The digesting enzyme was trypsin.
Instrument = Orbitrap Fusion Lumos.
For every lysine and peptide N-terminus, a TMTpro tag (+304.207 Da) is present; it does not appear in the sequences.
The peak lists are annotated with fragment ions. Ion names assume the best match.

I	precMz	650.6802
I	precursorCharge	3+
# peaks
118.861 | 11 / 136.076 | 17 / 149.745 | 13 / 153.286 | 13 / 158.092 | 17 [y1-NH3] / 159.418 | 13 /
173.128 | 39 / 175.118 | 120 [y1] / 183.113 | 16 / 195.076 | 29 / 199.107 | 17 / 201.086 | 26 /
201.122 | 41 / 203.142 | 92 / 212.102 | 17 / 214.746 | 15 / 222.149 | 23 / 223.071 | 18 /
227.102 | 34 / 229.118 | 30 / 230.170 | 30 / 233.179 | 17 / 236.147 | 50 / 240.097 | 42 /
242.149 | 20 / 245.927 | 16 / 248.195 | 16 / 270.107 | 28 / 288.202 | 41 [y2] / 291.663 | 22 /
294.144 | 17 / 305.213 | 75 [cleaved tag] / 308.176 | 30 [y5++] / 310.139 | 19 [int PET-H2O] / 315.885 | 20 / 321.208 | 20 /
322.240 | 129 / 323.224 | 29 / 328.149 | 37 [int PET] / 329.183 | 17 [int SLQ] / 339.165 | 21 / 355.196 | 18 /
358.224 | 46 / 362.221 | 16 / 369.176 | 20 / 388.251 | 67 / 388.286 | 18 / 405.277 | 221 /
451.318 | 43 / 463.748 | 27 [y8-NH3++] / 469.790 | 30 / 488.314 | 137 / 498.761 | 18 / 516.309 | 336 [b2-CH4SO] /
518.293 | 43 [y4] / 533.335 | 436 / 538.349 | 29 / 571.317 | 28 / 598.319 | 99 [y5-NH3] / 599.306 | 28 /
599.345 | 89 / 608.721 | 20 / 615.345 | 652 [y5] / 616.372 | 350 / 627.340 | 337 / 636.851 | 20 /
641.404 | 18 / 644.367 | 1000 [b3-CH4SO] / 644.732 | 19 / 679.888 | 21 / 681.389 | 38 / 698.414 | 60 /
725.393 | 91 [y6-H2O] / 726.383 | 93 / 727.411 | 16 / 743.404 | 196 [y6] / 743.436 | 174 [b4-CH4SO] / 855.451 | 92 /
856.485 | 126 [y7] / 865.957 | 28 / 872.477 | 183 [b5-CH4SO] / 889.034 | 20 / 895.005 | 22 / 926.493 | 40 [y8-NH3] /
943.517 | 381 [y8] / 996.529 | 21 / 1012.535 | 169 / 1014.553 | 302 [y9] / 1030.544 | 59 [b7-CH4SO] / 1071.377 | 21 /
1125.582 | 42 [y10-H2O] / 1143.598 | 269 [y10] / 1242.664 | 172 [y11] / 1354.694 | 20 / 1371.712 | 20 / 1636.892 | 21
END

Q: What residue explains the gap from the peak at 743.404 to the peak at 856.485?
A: The spacing comes out at 113.081. That corresponds to leucine or isoleucine (L/I), residue mass 113.084.

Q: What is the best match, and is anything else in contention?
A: M(+15.99)QQVEASLQPETLR 0.99

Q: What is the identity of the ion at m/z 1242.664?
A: That peak, m/z 1242.664, is y11: the last 11 residues (VEASLQPETLR), charge 1+.